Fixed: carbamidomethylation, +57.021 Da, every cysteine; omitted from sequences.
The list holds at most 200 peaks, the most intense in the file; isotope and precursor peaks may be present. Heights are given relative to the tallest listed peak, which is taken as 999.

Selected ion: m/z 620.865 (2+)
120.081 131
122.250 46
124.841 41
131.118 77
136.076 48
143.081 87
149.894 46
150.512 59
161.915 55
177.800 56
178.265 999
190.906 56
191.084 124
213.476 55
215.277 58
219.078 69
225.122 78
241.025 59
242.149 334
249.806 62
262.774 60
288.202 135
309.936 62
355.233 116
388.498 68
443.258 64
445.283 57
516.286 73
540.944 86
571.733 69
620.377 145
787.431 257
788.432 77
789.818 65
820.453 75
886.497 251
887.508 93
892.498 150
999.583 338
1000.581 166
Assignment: LQLVGDVIDLR
How sure: 90%
Mods: none | Monoisotopic mass: 1239.7187 Da | Measured neutral mass: 1239.715 Da
Fragment annotation: b2-17 at 225.12 | b2 at 242.15 | y2 at 288.20 | b3 at 355.23 | y7 at 787.43 | y7 iso1 at 788.43 | y8 at 886.50 | y8 iso1 at 887.51 | y9 at 999.58 | y9 iso1 at 1000.58

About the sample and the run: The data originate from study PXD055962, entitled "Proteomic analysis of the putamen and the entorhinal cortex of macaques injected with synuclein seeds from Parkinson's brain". Recorded for this sample: organism: Papio (baboon). Peptides were generated by digestion with trypsin. Spectra were acquired by HCD fragmentation; the instrument was Orbitrap Fusion Lumos.